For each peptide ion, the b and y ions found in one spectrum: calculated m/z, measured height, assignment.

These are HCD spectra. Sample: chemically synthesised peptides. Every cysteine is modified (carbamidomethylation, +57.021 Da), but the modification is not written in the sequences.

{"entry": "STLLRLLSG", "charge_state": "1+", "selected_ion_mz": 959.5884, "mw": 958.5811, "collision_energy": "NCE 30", "msms": {"302.171": [49, "b3"],"415.255": [42, "b4"],"545.341": [25, "y5"],"571.356": [100, "b5"],"684.440": [29, "b6"],"797.524": [29, "b7"],"884.556": [23, "b8"]}}

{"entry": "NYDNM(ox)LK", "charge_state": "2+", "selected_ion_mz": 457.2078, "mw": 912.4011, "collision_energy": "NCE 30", "msms": {"147.113": [24, "y1"],"260.197": [11, "y2"],"278.114": [9, "b2"],"393.140": [2, "b3"],"400.186": [6, "y6 2+"],"407.232": [9, "y3"],"521.275": [49, "y4"],"636.302": [100, "y5"],"799.365": [19, "y6"]}}

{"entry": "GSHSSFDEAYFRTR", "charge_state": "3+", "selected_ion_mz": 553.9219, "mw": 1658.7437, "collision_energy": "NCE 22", "msms": {"145.061": [2, "b2"],"175.119": [2, "y1"],"282.120": [21, "b3"],"369.152": [12, "b4"],"407.222": [18, "y6 2+"],"456.184": [4, "b5"],"471.743": [41, "y7 2+"],"529.257": [7, "y8 2+"],"602.791": [12, "y9 2+"],"646.307": [39, "y10 2+"],"689.823": [100, "y11 2+"],"718.279": [11, "b7"],"743.323": [2, "b13 2+"],"758.352": [9, "y12 2+"],"847.322": [5, "b8"]}}

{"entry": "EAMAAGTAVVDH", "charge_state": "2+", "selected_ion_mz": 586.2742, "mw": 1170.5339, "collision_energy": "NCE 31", "msms": {"156.077": [34, "y1"],"201.087": [67, "b2"],"271.104": [41, "y2"],"332.127": [36, "b3"],"370.172": [38, "y3"],"403.165": [12, "b4"],"420.714": [1, "y9 2+"],"469.241": [18, "y4"],"474.202": [4, "b5"],"486.234": [5, "y10 2+"],"540.278": [20, "y5"],"641.325": [16, "y6"],"698.347": [100, "y7"],"769.384": [84, "y8"],"840.421": [58, "y9"],"971.461": [17, "y10"],"1042.499": [1, "y11"]}}

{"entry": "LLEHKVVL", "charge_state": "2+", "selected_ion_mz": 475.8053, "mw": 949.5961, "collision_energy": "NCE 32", "msms": {"132.102": [100, "y1"],"227.175": [75, "b2"],"231.170": [51, "y2"],"298.200": [25, "y5 2+"],"356.218": [3, "b3"],"360.724": [26, "b6 2+"],"362.721": [24, "y6 2+"],"410.258": [39, "b7 2+"],"419.263": [62, "y7 2+"],"458.334": [38, "y4"],"493.277": [21, "b4"],"595.393": [53, "y5"],"621.372": [57, "b5"],"720.440": [89, "b6"],"724.435": [59, "y6"],"819.509": [24, "b7"],"837.519": [24, "y7"]}}

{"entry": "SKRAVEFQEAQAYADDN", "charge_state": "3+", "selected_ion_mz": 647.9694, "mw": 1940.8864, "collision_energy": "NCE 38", "msms": {"133.061": [100, "y1"],"216.134": [2, "b2"],"248.088": [35, "y2"],"336.195": [1, "b6 2+"],"363.115": [7, "y3"],"372.235": [6, "b3"],"409.730": [7, "b7 2+"],"434.152": [4, "y4"],"443.272": [5, "b4"],"473.759": [16, "b8 2+"],"538.280": [34, "b9 2+"],"542.341": [15, "b5"],"573.799": [44, "b10 2+"],"637.828": [34, "b11 2+"],"671.383": [29, "b6"],"673.347": [26, "b12 2+"],"754.878": [2, "b13 2+"],"818.452": [17, "b7"],"946.510": [17, "b8"],"1075.553": [18, "b9"],"1146.590": [20, "b10"],"1274.649": [6, "b11"],"1345.686": [5, "b12"]}}

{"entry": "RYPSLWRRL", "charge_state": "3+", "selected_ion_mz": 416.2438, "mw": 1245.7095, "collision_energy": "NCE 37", "msms": {"132.102": [10, "y1"],"209.116": [3, "b3 2+"],"288.203": [15, "y2"],"315.695": [7, "y4 2+"],"320.172": [100, "b2"],"372.237": [2, "y5 2+"],"415.753": [4, "y6 2+"],"464.280": [31, "y7 2+"],"480.264": [7, "b7 2+"],"504.257": [73, "b4"],"545.811": [12, "y8 2+"],"617.341": [24, "b5"],"630.383": [3, "y4"],"803.420": [4, "b6"],"830.500": [2, "y6"],"927.552": [4, "y7"]}}